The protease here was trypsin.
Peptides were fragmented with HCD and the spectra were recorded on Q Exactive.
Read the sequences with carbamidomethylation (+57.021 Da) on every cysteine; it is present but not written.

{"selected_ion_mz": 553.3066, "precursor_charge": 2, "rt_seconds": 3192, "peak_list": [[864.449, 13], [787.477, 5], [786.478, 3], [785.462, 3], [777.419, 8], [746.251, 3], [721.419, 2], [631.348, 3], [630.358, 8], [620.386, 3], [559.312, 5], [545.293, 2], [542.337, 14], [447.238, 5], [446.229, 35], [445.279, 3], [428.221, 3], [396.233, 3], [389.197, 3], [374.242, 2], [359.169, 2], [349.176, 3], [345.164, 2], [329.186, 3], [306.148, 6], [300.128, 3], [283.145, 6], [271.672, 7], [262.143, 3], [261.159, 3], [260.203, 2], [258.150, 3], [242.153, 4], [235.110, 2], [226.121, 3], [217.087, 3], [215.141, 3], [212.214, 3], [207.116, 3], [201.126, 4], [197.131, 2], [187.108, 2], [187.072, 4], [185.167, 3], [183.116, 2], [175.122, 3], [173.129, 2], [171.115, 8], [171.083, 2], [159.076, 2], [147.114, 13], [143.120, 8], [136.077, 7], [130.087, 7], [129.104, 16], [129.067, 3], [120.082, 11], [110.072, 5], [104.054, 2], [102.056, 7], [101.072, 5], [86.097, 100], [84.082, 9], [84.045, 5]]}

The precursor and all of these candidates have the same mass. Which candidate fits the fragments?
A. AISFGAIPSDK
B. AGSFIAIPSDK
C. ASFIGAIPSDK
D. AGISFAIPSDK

Selected: D, AGISFAIPSDK.

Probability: 0.99
Assigned peaks: 84.08 (imm K-NH3), 86.10 (imm L/I), 101.07 (a2), 120.08 (imm F), 129.07 (b2), 129.10 (y1-H2O), 130.09 (y1-NH3), 143.12 (internal GI-CO), 147.11 (y1), 171.12 (internal GI), 173.13 (internal IS-CO), 183.12 (internal IS-H2O), 201.13 (internal IS), 207.12 (internal SF-CO), 235.11 (internal SF), 242.15 (b3), 258.15 (internal GIS), 262.14 (y2), 306.15 (internal SFA), 329.19 (b4), 349.18 (y3), 428.22 (y4-H2O), 446.23 (y4), 559.31 (y5), 630.36 (y6), 777.42 (y7), 864.45 (y8)